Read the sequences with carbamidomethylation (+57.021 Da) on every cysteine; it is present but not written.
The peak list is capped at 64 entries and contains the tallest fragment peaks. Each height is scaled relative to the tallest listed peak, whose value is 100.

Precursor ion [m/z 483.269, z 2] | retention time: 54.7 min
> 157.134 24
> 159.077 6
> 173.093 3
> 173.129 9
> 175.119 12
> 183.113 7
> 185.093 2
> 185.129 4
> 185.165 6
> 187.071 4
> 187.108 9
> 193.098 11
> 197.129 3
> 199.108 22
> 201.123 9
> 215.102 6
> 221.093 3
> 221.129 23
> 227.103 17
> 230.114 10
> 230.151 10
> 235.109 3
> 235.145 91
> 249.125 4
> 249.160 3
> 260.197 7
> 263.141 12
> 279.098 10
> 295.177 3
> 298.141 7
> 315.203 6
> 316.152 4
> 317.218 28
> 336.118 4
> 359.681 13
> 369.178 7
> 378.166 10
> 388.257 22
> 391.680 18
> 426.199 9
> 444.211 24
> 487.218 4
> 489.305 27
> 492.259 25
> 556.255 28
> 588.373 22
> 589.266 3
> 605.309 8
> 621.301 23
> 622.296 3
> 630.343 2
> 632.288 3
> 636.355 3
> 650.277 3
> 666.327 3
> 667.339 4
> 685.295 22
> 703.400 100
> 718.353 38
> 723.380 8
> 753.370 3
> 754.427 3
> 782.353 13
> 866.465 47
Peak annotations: 260.197: y2; 317.218: y3; 388.257: y4; 489.305: y5; 588.373: y6; 703.400: y7; 866.465: y8; 263.141: b2; 378.166: b3; 235.145: a2; 173.093: int. TA; 173.129: int. VT-CO; 183.113: int. VT-H2O; 187.108: int. DV-CO; 201.123: int. VT; 215.102: int. DV; 230.114: int. TAG; 279.098: int. YD; 298.141: int. DVT-H2O; 316.152: int. DVT
Peptide: VYDVTAGIK
Est. probability: 0.99
Modified residues: none | Chemical formula: C44H72N10O14 | Monoisotopic mass: 964.5229 Da | Share of listed intensity explained: 50% | Cleavages seen: 7 of 8 | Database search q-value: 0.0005 | From protein: Cytochrome b5 heme-binding domain-containing protein (THAPSDRAFT_4774, B8C093) | Position in protein: 98-106 | Observed mass: 964.523 Da

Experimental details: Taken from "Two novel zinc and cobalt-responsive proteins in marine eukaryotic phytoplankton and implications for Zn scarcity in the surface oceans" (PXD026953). Log-phase biomass pooled from duplicate cultures; SDS/HEPES lysis, DTT/iodoacetamide, magnetic bead (SP3-like) cleanup, overnight trypsin digestion; reverse-phase LC-MS/MS on a Q Exactive, technical triplicate injections, spectral counting. Conditions of this sample: organism: Thalassiosira pseudonana; strain: CCMP1335; material: whole cells; treatment: cobalt added (no zinc); time: log phase; medium: EDTA-buffered trace metal seawater medium. The proteins were cleaved with trypsin. Acquired on Q Exactive.